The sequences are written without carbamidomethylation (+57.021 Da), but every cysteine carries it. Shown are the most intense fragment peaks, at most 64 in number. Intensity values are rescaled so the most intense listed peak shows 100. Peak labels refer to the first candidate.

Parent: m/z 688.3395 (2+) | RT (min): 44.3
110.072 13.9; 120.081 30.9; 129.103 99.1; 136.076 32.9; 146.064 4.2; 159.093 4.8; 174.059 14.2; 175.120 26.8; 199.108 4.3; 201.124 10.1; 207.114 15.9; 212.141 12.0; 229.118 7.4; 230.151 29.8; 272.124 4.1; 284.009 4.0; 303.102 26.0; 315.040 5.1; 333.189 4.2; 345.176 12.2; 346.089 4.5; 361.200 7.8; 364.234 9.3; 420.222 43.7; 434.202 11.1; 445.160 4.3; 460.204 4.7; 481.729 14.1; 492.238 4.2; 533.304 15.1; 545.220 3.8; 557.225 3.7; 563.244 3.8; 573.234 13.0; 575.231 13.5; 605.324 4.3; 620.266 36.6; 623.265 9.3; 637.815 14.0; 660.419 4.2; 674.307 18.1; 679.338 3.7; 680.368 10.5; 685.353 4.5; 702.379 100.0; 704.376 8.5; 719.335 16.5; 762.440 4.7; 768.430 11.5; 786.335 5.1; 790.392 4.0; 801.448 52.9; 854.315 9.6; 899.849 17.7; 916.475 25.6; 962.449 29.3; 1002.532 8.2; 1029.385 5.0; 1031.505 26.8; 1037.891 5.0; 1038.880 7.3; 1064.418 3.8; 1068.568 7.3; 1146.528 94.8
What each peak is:
- 175.12: y1 +R
- 361.20: y2 +W
- 492.24: y3 +M
- 605.32: y4 +L
- 702.38: y5 +P
- 801.45: y6 +V
- 916.48: y7 +D
- 1031.51: y8 +D
- 1146.53: y9 +D
- 637.82: y10^2 +K
- 230.15: b2 +TK
- 345.18: b3 +D
- 460.20: b4 +D
- 575.23: b5 +D
- 674.31: b6 +V
- 685.35: y5-NH3
- 212.14: b2-H2O
- 557.23: b5-H2O
- 679.34: precursor-H2O^2
- 346.09: int. DDD
- 445.16: int. DDDV
- 159.09: imm. W
Call: TKDDDVPLMWR (confidence 0.99)
Modifications: none
Molecular formula: C60H94N16O19S
Calculated monoisotopic mass: 1374.6602 Da
Cleavages seen: 10 of 10
Protein match: Bifunctional 3'-phosphoadenosine 5'-phosphosulfate synthase 1 (PAPSS1, O43252)
Protein's organism: Homo sapiens
Neutral mass: 1374.664 Da
Order taken from the database: none

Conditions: Species: Homo sapiens. The method of fragmentation was HCD.